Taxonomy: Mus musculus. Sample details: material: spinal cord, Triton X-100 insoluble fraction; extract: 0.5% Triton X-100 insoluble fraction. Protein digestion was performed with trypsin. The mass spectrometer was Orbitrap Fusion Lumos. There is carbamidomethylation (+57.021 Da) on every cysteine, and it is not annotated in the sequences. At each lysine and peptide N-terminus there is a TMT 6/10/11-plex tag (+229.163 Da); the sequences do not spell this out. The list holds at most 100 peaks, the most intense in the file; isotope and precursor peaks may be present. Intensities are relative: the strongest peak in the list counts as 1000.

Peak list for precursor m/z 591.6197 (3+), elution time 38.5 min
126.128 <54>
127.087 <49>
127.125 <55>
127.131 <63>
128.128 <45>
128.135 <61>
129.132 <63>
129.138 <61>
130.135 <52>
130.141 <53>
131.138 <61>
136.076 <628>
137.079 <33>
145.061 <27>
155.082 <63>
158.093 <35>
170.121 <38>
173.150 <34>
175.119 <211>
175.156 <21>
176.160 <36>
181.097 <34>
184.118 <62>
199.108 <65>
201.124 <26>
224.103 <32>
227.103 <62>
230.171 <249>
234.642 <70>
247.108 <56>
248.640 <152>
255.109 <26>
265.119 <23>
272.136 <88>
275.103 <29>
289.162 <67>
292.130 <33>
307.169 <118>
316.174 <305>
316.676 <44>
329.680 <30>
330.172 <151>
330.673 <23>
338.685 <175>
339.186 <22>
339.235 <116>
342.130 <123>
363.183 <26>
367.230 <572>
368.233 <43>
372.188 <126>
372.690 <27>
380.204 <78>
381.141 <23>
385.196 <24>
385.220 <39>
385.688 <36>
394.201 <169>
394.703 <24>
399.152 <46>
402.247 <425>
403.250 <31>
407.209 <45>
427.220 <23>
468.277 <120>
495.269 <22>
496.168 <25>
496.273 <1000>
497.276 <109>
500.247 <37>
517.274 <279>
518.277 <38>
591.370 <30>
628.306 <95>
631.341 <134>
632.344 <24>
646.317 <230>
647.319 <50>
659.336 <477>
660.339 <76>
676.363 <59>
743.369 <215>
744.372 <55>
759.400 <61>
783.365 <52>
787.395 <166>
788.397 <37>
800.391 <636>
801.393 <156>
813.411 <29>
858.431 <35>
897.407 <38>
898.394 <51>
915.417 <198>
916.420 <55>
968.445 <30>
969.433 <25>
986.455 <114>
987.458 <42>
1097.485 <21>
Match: HEYQAN[Deamidated]GPEDLNR
Reliability: 99%
Mods: deamidation on N6; Theoretical neutral mass: 1771.8328 Da; Intensity explained: 86%; Bond coverage: 12 of 12; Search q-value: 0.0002; Precursor neutral mass: 1771.837 Da; Order taken from the database: none
Fragment ions: 175.119 y1, 289.162 y2, 402.247 y3, 517.274 y4, 646.317 y5, 743.369 y6, 372.188 y6++, 800.391 y7, 915.417 y8, 986.455 y9, 367.230 b1, 184.118 b1++, 496.273 b2, 248.640 b2++, 659.336 b3, 330.172 b3++, 787.395 b4, 394.201 b4++, 858.431 b5, 158.093 y1-NH3, 272.136 y2-NH3, 385.220 y3-NH3, 500.247 y4-NH3, 628.306 y5-H2O, 363.183 y6-H2O++, 783.365 y7-NH3, 897.407 y8-H2O, 898.394 y8-NH3, 968.445 y9-H2O, 969.433 y9-NH3, 1097.485 y10-NH3, 385.196 b4-H2O++, 385.688 b4-NH3++, 339.235 a1, 468.277 a2, 631.341 a3, 759.400 a4, 127.087 int. GP-CO, 155.082 int. GP, 199.108 int. PE-CO, 227.103 int. PE, 292.130 int. YQ, 342.130 int. PED, 399.152 int. N[Deamidated]GPE, 136.076 Imm-Y, 230.171 intact tag, 126.128 tag reporter, 127.125 tag reporter, 127.131 tag reporter, 128.128 tag reporter, 128.135 tag reporter, 129.132 tag reporter, 129.138 tag reporter, 130.135 tag reporter, 130.141 tag reporter, 131.138 tag reporter, 137.079 Imm-Y isotope, 330.673 b3++ isotope, 368.233 b1 isotope, 372.690 y6++ isotope, 394.703 b4++ isotope, 403.250 y3 isotope, 497.276 b2 isotope, 518.277 y4 isotope, 632.344 a3 isotope, 647.319 y5 isotope, 660.339 b3 isotope, 744.372 y6 isotope, 788.397 b4 isotope, 801.393 y7 isotope, 916.420 y8 isotope, 987.458 y9 isotope